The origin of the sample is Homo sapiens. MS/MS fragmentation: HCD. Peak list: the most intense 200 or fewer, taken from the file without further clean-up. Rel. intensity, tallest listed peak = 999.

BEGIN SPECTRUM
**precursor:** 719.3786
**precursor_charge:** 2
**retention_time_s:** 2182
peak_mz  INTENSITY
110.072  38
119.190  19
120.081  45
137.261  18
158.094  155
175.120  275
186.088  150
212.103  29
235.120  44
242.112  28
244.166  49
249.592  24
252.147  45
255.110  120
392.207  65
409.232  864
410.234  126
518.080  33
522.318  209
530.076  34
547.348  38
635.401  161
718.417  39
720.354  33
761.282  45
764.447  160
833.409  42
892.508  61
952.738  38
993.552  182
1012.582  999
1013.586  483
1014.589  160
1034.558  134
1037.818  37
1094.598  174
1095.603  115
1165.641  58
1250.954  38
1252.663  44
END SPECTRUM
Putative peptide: NASATTQEIIPHR [0.99]
PTMs: none; Formula: C60H100N20O21; Calculated monoisotopic mass: 1436.7372 Da; Share of listed intensity explained: 55%; Bonds covered: 10 of 12; From protein: Aminopeptidase O (AOPEP, Q8N6M6); Protein positions: 389-401; Taxon: Homo sapiens; Residues the ladder does not order: N1-A2, P11-H12
Peaks accounted for: 110.072 immonium H; 158.094 a2; 175.120 y1; 186.088 b2; 235.120 internal PH; 255.110 b3-H2O; 392.207 y3-NH3; 409.232 y3; 410.234 y3 iso1; 522.318 y4; 635.401 y5; 764.447 y6; 892.508 y7; 993.552 y8; 1094.598 y9; 1095.603 y9 iso1; 1165.641 y10; 1252.663 y11